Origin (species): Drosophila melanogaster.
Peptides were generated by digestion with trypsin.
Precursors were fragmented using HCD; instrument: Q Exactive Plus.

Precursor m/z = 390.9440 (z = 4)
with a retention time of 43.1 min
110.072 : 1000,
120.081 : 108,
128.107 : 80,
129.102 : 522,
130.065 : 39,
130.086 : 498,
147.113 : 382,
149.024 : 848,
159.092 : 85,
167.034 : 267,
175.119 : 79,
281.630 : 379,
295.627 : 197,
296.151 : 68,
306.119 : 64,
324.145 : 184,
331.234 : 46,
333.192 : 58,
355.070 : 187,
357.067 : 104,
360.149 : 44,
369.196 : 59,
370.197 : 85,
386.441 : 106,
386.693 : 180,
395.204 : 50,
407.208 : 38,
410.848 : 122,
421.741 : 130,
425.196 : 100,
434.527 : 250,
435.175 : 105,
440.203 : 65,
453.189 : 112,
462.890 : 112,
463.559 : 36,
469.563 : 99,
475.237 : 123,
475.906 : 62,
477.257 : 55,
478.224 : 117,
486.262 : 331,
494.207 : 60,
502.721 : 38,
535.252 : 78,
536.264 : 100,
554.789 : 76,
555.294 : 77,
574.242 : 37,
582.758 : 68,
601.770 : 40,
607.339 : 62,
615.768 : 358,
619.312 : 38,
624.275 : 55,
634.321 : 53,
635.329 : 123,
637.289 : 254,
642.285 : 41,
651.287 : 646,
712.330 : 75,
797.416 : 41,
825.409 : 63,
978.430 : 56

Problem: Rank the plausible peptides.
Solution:
- HWEHEERPEAIK [0.99]

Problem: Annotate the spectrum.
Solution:
110.07	imm(H)
129.10	y1-H2O
130.09	y1-NH3
147.11	y1
159.09	imm(W)
295.63	b4++
296.15	a2
324.15	b2
331.23	y3
360.15	b5++
370.20	y9+++
386.44	precursor-H2O++++
386.69	precursor-H2O++++ M+1
410.85	b9+++
421.74	y7++
425.20	a3
434.53	b10+++
435.18	b3-H2O
453.19	b3
475.24	y11+++
477.26	y8-H2O++
486.26	y8++
494.21	b7-NH3++
502.72	b7++
554.79	y9++
555.29	y9++ M+1
615.77	b9++
619.31	y10++
642.29	b10-H2O++
651.29	b10++

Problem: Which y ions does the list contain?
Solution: y1, y3, y7, y8, y9, y10 and y11.

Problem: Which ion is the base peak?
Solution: It is imm(H) at m/z 110.072: the immonium ion of histidine.

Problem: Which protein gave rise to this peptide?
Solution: Hypoxia up-regulated protein 1 (Grp170, O46067), residues 750 to 761 (other genes whose proteins hold it: 1).

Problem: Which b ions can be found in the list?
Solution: b2, b3, b4, b5, b7, b9 and b10.